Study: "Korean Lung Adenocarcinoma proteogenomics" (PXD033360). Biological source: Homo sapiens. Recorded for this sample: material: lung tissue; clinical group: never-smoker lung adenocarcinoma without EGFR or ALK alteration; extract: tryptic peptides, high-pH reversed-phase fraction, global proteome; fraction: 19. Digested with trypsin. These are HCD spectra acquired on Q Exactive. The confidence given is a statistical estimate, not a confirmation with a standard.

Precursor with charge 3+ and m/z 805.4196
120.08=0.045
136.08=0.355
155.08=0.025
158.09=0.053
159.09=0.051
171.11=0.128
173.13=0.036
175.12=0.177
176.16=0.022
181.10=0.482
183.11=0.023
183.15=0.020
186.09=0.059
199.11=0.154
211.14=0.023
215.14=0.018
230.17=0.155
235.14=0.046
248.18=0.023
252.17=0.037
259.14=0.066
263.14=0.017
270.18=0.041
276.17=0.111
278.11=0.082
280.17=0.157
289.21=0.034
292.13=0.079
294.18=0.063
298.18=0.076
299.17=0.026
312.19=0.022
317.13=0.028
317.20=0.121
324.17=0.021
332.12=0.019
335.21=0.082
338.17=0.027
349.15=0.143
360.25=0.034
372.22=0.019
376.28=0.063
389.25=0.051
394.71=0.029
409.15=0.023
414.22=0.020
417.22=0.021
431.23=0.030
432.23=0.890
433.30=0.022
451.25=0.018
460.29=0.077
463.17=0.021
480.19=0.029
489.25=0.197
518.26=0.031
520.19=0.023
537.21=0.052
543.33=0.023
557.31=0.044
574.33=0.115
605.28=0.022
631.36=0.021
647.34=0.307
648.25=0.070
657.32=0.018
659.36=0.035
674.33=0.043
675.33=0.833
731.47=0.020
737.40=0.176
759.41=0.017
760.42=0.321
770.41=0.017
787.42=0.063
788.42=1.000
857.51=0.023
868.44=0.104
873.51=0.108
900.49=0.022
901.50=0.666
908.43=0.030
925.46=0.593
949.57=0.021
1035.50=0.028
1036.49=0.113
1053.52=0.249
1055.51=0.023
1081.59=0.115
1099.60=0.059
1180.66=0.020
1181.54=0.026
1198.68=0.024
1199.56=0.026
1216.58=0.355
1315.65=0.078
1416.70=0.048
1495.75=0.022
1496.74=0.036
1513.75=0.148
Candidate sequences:
1. (tmt)-SN(deam)GWILPTVYQGMYNAITR (confidence 99%)
PTMs: a TMT 6/10/11-plex tag on the N-terminus and deamidation on N2 | Elemental formula: C107[13C]4H169N26[15N]O31S | Error: +2.8 ppm | Matched intensity: 89% | Protein match: Aldo-keto reductase family 7 member A3 (AKR7A3, O95154) | Location: 159-177 | Species: Homo sapiens | Observed mass: 2413.237 Da | Order taken from the database: none
Peak annotations: 136.08 [imm Y] | 158.09 [y1-NH3] | 159.09 [imm W] | 171.11 [PT-CO internal] | 175.12 [y1] | 181.10 [PT-H2O internal] | 183.15 [LP-CO internal] | 186.09 [QG internal] | 199.11 [PT internal] | 211.14 [LP internal] | 215.14 [IT internal] | 230.17 [whole tag] | 235.14 [VY-CO internal] | 259.14 [y2-NH3] | 263.14 [VY internal] | 276.17 [y2] | 278.11 [YN internal] | 280.17 [PTV-H2O internal] | 289.21 [a1] | 292.13 [YQ internal] | 294.18 [LPT-H2O internal] | 298.18 [PTV internal] | 299.17 [NAI internal] | 312.19 [LPT internal] | 317.13 [QGM internal] | 317.20 [b1] | 349.15 [YQG internal] | 372.22 [y3-NH3] | 389.25 [y3] | 409.15 [MYN internal] | 414.22 [b2-H2O] | 432.23 [b2] | 460.29 [y4] | 480.19 [YQGM internal] | 489.25 [b3] | 518.26 [y9-H2O++] | 557.31 [y5-NH3] | 574.33 [y5] | 647.34 [a4] | 657.32 [b4-H2O] | 675.33 [b4] | 737.40 [y6] | 760.42 [a5] | 770.41 [b5-H2O] | 788.42 [b5] | 868.44 [y7] | 873.51 [a6] | 901.50 [b6] | 908.43 [y8-NH3] | 925.46 [y8] | 1035.50 [y9-H2O] | 1036.49 [y9-NH3] | 1053.52 [y9] | 1081.59 [b8-H2O] | 1099.60 [b8] | 1180.66 [b9-H2O] | 1199.56 [y10-NH3] | 1216.58 [y10] | 1315.65 [y11] | 1416.70 [y12] | 1495.75 [y13-H2O] | 1496.74 [y13-NH3] | 1513.75 [y13]